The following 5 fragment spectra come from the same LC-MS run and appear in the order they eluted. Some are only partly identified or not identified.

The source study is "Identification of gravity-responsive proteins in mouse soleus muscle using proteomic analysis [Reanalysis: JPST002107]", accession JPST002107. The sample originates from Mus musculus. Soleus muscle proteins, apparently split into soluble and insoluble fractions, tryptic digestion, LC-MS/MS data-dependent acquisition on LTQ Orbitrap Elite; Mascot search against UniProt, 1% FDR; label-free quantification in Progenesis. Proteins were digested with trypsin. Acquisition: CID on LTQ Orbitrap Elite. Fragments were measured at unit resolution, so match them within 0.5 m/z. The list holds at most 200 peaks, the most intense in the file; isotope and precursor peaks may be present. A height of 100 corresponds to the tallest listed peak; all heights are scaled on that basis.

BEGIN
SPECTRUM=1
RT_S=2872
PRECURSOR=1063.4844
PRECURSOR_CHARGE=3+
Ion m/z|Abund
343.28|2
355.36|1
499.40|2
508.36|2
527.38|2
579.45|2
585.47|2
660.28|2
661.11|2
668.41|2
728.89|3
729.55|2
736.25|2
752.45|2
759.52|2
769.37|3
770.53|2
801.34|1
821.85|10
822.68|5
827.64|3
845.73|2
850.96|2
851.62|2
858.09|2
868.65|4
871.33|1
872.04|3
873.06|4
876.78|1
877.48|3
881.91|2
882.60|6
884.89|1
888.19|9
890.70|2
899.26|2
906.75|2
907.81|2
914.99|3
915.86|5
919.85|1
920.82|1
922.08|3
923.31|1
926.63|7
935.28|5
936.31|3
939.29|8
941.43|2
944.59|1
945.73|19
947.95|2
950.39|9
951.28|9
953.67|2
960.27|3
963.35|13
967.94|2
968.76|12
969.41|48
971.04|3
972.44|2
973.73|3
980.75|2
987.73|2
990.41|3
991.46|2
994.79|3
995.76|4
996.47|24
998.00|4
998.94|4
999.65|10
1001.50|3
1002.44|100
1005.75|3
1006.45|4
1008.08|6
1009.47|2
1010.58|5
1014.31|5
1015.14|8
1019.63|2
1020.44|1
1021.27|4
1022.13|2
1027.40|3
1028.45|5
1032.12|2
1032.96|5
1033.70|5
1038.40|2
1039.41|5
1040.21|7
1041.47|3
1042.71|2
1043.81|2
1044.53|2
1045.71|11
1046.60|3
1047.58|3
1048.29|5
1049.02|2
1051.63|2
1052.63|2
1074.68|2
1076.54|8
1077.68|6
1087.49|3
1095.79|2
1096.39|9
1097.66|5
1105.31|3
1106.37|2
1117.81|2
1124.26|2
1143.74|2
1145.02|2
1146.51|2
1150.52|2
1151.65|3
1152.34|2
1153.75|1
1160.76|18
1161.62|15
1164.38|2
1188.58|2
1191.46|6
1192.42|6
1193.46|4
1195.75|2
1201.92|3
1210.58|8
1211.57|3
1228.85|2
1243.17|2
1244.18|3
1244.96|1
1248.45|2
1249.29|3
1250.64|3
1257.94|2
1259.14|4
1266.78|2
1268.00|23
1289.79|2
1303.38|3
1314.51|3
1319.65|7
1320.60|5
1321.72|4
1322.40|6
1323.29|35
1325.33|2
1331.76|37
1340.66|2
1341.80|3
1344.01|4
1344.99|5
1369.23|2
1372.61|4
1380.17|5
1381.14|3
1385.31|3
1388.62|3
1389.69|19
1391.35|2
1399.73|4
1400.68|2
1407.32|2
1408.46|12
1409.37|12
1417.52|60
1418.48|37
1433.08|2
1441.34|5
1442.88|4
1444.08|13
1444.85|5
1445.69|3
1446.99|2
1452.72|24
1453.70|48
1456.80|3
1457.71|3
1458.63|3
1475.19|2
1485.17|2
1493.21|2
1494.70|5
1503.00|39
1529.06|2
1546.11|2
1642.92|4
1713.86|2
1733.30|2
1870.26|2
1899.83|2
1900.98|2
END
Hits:
- AIVAGDQN[Deamidated]VEYKGTVWHKDC[Carbamidomethyl]FTC[Carbamidomethyl]SNC[Carbamidomethyl]K, probability 65%
- AIVAGDQ[Deamidated]NVEYKGTVWHKDC[Carbamidomethyl]FTC[Carbamidomethyl]SNC[Carbamidomethyl]K, probability 10%
Precursor neutral mass: 3187.431 Da
Ions assigned (top candidate):
1002.44	y25^3+
1417.52	y23^2+
969.41	y24^3+
1503.00	y25^2+
1331.76	y21^2+
996.47	y25-H2O^3+ or y25-NH3^3+
1268.00	y20^2+
945.73	y23^3+
1160.76	y18^2+
1444.08	y24-H2O^2+
963.35	y24-H2O^3+
1408.46	y23-H2O^2+
821.85	y12^2+
999.65	b18^2+
1096.39	y17^2+
888.19	y21^3+
950.39	y15^2+
1076.54	y8
1319.65	y10
1191.46	y9
1077.68	y8 iso1
1320.60	y10 iso1
769.37	y6
922.08	y14^2+
770.53	y6 iso1

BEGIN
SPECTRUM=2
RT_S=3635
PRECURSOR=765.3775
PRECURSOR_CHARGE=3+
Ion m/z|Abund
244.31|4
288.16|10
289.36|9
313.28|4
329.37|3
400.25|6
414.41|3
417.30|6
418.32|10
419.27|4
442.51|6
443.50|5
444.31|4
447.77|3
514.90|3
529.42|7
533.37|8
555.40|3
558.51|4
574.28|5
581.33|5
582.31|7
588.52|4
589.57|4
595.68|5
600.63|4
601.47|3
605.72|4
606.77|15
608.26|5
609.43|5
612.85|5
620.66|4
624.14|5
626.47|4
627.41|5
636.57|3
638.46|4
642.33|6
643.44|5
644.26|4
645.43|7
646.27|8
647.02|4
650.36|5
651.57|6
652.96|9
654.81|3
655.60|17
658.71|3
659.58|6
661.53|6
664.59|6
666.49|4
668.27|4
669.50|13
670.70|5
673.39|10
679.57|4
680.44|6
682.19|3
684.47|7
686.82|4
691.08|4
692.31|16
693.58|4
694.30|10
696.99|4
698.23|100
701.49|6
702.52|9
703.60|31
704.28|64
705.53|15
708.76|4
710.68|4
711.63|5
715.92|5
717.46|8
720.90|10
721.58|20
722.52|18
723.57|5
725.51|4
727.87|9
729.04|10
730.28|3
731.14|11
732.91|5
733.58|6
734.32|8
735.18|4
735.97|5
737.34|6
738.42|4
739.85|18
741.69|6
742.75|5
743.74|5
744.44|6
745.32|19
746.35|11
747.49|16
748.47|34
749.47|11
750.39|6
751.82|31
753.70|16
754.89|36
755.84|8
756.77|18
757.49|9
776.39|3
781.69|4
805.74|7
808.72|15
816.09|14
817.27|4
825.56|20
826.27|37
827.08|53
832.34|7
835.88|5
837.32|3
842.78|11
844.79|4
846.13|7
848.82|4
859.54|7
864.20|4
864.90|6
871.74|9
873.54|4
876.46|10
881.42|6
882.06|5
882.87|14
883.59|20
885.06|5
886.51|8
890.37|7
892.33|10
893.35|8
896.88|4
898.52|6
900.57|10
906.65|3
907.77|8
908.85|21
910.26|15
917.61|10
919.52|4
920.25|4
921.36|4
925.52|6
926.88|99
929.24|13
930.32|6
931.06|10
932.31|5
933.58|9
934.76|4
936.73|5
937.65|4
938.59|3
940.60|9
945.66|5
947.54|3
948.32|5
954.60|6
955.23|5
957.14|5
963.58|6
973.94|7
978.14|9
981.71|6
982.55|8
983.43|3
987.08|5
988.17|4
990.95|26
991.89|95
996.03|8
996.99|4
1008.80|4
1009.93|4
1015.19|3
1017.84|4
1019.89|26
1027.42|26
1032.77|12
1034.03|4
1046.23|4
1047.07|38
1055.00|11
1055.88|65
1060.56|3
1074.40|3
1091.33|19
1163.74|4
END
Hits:
- GTPGEKGEPGPPGPEGGRGDFGLK with an M+1 precursor, probability 35%
Precursor neutral mass: 2293.111 Da (M+1 peak)
Ions assigned:
926.88	y19^2+
751.82	b17^2+
990.95	y20^2+
1019.89	y21^2+
692.31	y14^2+
910.26	b10
720.90	y15^2+
694.30	b15^2+
892.33	b10-H2O

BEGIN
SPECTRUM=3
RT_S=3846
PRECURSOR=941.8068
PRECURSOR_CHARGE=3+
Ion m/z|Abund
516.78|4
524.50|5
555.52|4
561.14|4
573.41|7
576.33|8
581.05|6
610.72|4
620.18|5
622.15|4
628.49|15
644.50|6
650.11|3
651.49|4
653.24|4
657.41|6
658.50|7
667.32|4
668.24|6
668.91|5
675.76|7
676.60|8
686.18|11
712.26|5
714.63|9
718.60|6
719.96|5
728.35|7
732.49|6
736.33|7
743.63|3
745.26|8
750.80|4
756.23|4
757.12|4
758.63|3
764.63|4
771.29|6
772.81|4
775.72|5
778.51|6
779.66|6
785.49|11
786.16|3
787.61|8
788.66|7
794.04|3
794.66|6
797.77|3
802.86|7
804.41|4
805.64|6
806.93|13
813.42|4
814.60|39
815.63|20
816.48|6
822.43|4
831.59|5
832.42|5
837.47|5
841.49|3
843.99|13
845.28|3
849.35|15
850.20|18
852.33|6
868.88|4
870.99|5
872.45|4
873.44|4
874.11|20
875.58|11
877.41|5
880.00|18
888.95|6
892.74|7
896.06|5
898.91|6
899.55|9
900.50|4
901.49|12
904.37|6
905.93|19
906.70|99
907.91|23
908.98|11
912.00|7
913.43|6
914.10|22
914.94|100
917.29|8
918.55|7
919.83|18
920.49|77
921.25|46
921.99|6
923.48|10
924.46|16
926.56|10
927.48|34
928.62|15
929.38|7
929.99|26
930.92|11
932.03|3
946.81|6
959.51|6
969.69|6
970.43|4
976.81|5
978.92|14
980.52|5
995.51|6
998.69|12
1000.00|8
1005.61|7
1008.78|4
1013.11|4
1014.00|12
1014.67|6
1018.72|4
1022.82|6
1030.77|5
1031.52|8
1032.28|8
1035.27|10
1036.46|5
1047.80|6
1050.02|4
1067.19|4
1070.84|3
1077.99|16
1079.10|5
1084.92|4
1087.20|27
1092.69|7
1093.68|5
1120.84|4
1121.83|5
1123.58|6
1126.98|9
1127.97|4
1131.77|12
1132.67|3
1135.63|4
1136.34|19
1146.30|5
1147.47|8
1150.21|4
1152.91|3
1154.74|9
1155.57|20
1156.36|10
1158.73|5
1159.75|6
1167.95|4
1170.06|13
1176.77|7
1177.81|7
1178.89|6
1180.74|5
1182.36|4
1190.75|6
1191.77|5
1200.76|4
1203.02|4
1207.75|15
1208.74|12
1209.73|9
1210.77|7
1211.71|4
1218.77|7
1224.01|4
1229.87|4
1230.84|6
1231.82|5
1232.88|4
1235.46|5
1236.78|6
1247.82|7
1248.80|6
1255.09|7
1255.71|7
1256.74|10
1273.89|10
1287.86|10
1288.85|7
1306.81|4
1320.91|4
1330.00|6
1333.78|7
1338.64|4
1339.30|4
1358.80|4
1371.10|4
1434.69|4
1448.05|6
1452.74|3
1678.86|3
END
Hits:
- EFEM[Oxidation]SNLQ[Deamidated]SKIEDEQAIGIQLQKK, probability 30%
- EFEM[Oxidation]SN[Deamidated]LQSKIEDEQAIGIQLQKK, probability 25%
- EFEM[Oxidation]SNLQSKIEDEQ[Deamidated]AIGIQLQKK, probability 5%
Precursor neutral mass: 2822.399 Da
Ions assigned (top candidate):
914.94	y16^2+
814.60	y7
927.48	y8
815.63	y7 iso1
1136.34	y20^2+
849.35	b14^2+ or b7-H2O
628.49	y11^2+
928.62	y8 iso1
978.92	y17^2+
806.93	y14^2+ or y21^3+
998.69	y9
686.18	y12^2+
1154.74	b20^2+
1255.71	y11
644.50	y5

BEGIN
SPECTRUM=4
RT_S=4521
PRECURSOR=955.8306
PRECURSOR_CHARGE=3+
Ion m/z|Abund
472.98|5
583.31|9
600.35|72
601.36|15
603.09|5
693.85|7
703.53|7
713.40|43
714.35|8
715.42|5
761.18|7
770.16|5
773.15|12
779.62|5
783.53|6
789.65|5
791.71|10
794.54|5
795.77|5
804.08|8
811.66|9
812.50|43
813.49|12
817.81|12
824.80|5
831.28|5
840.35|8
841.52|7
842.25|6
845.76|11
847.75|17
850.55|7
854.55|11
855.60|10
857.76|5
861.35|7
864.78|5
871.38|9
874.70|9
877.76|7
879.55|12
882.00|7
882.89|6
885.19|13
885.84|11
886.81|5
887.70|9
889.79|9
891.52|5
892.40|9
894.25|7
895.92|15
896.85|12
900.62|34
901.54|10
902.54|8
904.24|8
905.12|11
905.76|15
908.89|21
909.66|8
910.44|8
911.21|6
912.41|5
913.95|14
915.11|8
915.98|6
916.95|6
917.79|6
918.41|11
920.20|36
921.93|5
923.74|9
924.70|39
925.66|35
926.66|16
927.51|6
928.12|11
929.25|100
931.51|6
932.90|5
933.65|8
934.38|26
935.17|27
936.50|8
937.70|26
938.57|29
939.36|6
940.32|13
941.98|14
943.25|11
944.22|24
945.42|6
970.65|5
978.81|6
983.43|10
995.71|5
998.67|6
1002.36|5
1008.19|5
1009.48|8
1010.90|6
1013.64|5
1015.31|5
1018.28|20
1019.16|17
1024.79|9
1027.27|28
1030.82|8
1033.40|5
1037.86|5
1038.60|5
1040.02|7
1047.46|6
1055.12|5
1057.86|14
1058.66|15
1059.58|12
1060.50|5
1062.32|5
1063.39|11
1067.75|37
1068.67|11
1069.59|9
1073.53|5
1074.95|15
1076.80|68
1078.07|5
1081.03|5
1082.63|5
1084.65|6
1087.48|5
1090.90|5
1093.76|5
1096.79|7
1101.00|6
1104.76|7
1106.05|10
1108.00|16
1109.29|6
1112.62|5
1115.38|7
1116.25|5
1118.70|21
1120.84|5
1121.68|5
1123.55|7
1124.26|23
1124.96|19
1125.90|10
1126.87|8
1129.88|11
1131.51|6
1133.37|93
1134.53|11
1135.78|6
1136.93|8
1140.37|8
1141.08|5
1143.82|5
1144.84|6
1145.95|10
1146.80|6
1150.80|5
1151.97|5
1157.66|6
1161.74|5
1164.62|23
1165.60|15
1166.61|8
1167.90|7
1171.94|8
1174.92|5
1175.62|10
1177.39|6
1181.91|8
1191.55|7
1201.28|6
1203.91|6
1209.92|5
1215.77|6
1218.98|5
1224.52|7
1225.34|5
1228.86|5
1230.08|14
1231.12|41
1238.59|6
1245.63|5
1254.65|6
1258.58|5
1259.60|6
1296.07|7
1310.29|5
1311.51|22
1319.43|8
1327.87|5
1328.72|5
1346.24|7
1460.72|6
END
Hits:
- NLGSDTRYSIQNTDSSSLLVIPQVTR with an M+1 precursor, probability 80%
Precursor neutral mass: 2864.470 Da (M+1 peak)
Ions assigned:
1133.37	b21^2+
600.35	y5
1076.80	b20^2+
812.50	y7
713.40	y6
1067.75	b20-H2O^2+
1027.27	b19^2+
601.36	y5 iso1
913.95	b17^2+
813.49	y7 iso1
879.55	y16^2+
1319.43	y24^2+
714.35	y6 iso1
1038.60	y9

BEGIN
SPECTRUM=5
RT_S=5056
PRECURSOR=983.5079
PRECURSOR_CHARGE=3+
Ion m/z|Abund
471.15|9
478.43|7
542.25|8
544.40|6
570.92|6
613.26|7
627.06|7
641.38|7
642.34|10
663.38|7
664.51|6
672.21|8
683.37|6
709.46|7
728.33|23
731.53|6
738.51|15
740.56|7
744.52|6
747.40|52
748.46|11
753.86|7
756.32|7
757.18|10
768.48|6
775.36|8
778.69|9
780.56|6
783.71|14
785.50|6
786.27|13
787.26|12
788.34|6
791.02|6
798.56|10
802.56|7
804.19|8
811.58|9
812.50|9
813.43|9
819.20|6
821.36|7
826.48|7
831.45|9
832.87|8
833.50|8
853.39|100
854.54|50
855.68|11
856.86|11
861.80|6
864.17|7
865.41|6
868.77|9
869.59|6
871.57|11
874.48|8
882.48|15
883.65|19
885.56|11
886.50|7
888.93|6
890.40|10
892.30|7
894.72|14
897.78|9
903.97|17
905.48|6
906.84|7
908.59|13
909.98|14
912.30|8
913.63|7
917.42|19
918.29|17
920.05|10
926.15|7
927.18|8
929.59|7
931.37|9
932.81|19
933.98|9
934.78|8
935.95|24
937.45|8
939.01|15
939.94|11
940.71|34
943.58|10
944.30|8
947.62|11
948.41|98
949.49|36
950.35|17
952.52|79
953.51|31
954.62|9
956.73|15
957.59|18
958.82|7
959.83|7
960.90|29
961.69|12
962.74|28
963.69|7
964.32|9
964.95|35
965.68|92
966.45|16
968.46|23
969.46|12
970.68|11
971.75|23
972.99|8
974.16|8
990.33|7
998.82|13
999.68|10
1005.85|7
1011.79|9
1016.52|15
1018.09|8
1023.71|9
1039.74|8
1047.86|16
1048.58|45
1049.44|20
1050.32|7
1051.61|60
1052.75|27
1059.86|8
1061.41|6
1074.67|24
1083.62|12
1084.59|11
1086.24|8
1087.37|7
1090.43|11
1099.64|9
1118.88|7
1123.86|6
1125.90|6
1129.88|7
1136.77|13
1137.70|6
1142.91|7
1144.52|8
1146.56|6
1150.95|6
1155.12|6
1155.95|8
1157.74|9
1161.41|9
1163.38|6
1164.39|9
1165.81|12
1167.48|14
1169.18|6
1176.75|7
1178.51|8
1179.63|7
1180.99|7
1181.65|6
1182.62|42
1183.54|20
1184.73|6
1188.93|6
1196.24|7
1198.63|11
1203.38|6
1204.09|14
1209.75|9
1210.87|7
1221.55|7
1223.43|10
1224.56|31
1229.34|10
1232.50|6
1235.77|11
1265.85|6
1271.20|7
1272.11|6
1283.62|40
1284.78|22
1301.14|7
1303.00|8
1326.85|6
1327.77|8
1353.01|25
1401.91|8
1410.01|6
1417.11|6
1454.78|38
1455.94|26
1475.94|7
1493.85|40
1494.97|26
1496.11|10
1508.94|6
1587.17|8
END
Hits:
- IKTADQDLVVDAGQPLTMVVPYDAYPK with an M+1 precursor, probability 60%
- IKTADQDLVVDAGQ[Deamidated]PLTMVVPYDAYPK, probability 25%
Organism: Mus musculus; Precursor neutral mass: 2947.502 Da (M+1 peak)
Ions assigned (top candidate):
853.39	y7
952.52	y8
1051.61	y9
747.40	y13^2+
854.54	y7 iso1
1182.62	y10
1283.62	y11
1493.85	y13
1454.78	b14
953.51	y8 iso1
1052.75	y9 iso1
1455.94	b14 iso1
1494.97	y13 iso1
1284.78	y11 iso1
1183.54	y10 iso1
883.65	b17^2+
998.82	b19^2+
1083.62	b10
885.56	b8
1084.59	b10 iso1
1198.63	b11
1235.77	b23^2+
811.58	y14^2+
756.32	y6
886.50	b8 iso1
1271.20	b24^2+
1181.65	b11-NH3